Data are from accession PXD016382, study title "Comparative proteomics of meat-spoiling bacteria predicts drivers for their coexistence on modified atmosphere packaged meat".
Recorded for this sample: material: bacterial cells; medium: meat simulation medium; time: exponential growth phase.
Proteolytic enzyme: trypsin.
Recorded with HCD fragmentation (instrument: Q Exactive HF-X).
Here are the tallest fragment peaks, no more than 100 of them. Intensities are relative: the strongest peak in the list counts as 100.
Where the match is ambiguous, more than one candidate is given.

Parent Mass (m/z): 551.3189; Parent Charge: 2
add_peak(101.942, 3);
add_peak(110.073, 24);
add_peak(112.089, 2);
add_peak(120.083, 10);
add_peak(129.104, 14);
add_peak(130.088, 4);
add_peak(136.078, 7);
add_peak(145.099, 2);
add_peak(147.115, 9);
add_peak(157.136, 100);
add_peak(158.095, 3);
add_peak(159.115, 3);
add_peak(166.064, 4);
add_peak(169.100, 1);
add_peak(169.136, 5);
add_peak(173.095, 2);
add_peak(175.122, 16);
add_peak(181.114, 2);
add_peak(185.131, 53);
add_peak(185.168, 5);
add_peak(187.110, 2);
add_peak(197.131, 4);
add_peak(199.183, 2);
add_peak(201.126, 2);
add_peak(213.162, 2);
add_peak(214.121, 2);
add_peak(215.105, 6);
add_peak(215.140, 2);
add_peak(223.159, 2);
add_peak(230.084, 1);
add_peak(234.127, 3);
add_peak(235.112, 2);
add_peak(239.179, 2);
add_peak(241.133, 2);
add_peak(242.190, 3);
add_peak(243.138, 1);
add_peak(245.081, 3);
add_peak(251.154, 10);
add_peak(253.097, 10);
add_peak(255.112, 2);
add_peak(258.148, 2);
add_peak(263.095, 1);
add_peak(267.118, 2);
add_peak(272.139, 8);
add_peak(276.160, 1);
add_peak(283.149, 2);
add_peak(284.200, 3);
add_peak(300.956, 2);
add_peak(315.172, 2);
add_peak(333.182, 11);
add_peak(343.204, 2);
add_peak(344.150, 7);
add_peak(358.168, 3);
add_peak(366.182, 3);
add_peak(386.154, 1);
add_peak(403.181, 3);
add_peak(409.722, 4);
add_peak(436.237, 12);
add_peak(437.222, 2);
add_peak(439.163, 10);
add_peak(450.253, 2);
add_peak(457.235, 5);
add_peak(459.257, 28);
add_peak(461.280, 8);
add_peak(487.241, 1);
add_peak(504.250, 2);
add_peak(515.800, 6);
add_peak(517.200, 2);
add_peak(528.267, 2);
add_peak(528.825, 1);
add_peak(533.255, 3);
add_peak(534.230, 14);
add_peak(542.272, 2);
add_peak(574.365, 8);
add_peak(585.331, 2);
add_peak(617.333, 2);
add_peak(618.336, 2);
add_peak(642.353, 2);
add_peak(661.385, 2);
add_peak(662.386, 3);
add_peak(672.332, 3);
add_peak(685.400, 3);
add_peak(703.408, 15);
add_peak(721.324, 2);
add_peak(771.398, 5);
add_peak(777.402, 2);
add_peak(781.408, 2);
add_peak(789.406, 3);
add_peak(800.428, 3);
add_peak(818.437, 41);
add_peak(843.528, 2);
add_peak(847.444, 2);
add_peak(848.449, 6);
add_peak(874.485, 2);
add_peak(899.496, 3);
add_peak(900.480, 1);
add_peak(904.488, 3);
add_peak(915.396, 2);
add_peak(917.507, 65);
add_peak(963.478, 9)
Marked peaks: 147.115 is y1 +K | 276.160 is y2 +E | 333.182 is y3 +G | 461.280 is y4 +K | 574.365 is y5 +L | 703.408 is y6 +E | 818.437 is y7 +D | 409.722 is y7^2 | 917.507 is y8 +V | 459.257 is y8^2 | 515.800 is y9^2 +I | 185.131 is b2 +AI | 284.200 is b3 +V | 129.104 is y1-H2O | 130.088 is y1-NH3 | 258.148 is y2-H2O | 315.172 is y3-H2O | 685.400 is y6-H2O | 343.204 is y6-H2O^2 | 800.428 is y7-H2O | 899.496 is y8-H2O | 900.480 is y8-NH3 | 450.253 is y8-H2O^2 | 157.136 is a2 | 185.168 is internal IV-CO | 187.110 is internal VD-CO | 213.162 is internal IV | 215.105 is internal VD | 242.190 is internal LK | 243.138 is internal EL | 245.081 is internal DE | 344.150 is internal VDE | 358.168 is internal DEL | 457.235 is internal IVDE
Match: AIVDELKGEK
Posterior probability: 0.99
PTMs: none
Precursor mass error: +14.1 ppm
Cleavages seen: 9 of 9
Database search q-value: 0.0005
Taxon: Brochothrix thermosphacta
Observed mass: 1100.623 Da
Order taken from the database: none